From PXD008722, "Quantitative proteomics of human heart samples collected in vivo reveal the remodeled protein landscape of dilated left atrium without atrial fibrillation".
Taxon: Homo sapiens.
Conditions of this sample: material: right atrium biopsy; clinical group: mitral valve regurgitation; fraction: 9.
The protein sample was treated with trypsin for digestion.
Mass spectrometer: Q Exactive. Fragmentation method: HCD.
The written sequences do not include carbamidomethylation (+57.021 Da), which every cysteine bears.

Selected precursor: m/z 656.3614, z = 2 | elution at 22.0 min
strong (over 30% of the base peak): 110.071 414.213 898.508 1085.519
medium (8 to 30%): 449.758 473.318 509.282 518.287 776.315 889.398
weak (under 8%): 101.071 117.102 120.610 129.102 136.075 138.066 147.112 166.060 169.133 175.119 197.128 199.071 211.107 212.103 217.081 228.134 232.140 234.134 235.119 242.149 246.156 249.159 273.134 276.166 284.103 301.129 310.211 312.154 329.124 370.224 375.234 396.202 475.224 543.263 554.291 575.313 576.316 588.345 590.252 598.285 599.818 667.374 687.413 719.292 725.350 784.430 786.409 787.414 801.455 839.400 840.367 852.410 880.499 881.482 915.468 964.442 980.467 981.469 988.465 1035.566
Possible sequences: {"IYHPNVDKLGR": "secure, 99%"}
PTMs: none
Error: -1.0 ppm
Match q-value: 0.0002
Residues the ladder does not order: K8-L9
Fragment matches: 898.508: y8 | 110.071: imm H | 414.213: b3 | 518.287: y9++ | 509.282: y9-H2O++ | 473.318: y4 | 449.758: y8++ | 1035.566: y9 | 396.202: b3-H2O | 801.455: y7 | 301.129: internal YH | 175.119: y1 | 235.119: internal HP | 881.482: y8-NH3 | 249.159: a2 | 136.075: imm Y | 588.345: y5 | 784.430: y7-NH3 | 599.818: y10++ | 687.413: y6 | 212.103: internal PN | 273.134: internal YH-CO | 839.400: b7 | 667.374: internal PNVDKL | 880.499: y8-H2O | 232.140: y2 | 554.291: internal PNVDK